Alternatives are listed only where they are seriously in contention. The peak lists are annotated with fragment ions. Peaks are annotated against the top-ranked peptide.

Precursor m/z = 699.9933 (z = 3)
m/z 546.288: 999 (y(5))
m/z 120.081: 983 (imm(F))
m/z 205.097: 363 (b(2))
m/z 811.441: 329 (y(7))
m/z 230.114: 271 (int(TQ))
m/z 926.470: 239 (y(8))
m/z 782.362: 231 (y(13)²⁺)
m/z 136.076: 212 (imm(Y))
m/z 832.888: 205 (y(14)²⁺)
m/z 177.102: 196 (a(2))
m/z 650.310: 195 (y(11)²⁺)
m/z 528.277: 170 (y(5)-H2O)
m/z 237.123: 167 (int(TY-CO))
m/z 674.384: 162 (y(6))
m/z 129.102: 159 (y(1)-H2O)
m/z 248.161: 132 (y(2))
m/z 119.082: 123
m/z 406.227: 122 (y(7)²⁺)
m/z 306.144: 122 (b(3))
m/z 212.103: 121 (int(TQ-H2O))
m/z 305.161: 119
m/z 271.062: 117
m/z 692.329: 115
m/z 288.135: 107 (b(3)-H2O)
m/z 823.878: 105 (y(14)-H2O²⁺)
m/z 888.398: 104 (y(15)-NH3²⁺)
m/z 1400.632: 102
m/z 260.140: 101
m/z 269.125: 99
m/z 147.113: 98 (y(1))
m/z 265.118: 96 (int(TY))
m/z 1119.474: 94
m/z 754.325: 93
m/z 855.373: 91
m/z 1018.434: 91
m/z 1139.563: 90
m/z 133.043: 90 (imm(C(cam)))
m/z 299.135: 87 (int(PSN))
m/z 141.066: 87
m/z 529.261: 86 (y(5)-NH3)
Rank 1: FGTQTYTC[Carbamidomethyl]NVDHKPSNTK
Confidence: 99%
Mods: carbamidomethylation on C8 | Precursor mass error: -0.2 ppm | Species: Homo sapiens | Measured neutral mass: 2096.958 Da | Residues whose order the peaks leave open: F1-G2, Y6-T7, C8-V10, P14-N16

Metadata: In terms of species, the sample is from Homo sapiens. Sample conditions: clinical group: histologically normal; time: adult; material: urinary bladder; extract: basic reversed-phase peptide fractionation; method: basic reversed-phase fractionation, LTQ Orbitrap Elite; fraction: 03. Fragmentation was done with HCD.